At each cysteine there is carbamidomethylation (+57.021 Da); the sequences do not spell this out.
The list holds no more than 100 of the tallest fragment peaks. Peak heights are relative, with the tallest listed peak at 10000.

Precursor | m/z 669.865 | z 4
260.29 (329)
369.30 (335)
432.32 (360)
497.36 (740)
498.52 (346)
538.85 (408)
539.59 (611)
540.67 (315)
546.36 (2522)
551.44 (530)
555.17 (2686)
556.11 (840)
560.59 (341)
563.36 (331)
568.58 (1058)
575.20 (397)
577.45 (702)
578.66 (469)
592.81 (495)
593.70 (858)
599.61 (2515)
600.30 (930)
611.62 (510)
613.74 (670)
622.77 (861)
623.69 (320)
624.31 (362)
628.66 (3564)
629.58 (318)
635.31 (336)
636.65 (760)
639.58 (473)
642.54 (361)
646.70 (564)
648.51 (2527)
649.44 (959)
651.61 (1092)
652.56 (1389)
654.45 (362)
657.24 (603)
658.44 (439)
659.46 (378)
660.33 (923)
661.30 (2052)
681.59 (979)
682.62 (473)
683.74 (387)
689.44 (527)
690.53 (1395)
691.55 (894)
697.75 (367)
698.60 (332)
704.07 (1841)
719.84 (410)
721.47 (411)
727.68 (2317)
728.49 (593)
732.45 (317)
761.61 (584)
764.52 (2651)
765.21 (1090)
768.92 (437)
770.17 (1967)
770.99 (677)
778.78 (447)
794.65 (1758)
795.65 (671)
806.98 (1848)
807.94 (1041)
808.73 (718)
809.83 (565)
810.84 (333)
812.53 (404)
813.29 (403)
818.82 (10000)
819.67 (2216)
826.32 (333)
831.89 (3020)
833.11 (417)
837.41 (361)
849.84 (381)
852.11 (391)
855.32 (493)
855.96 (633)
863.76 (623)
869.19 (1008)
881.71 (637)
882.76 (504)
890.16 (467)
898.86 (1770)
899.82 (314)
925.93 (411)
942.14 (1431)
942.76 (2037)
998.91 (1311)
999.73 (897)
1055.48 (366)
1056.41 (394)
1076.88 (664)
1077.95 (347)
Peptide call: LAALQALLSCPTASIHTEKPQADIK
Match confidence: confident
Modified residues: only the fixed ones | Chemical formula: C117H198N32O37S | Theoretical neutral mass: 2675.4316 Da | Share of listed intensity explained: 38% | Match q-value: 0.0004 | Observed mass: 2675.431 Da | Stretches of unproven order: L1-A2, A3-L4, P11-D23, I24-K25
Annotated peaks:
- 260.29: y2
- 369.30: b4
- 497.36: b5
- 599.61: y16+++
- 628.66: y17+++
- 681.59: b7
- 682.62: b7 isotope
- 690.53: b14-H2O++
- 704.07: y19+++
- 727.68: y20+++
- 770.17: y14++ or y21+++
- 794.65: b8
- 795.65: b8 isotope
- 818.82: y15++
- 831.89: y23+++
- 898.86: y16++
- 942.14: y17++
- 998.91: y18++

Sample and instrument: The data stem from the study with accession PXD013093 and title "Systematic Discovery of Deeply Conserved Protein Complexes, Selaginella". The sample comes from Selaginella moellendorffii. Recorded for this sample: run type: fraction series; material: green tissue; extract: native protein extract, size exclusion chromatography; fraction: SEC fraction 30. Protease: trypsin. The mass spectrometer used for acquisition was Orbitrap Fusion Lumos. Fragment m/z values are accurate only to about 0.5.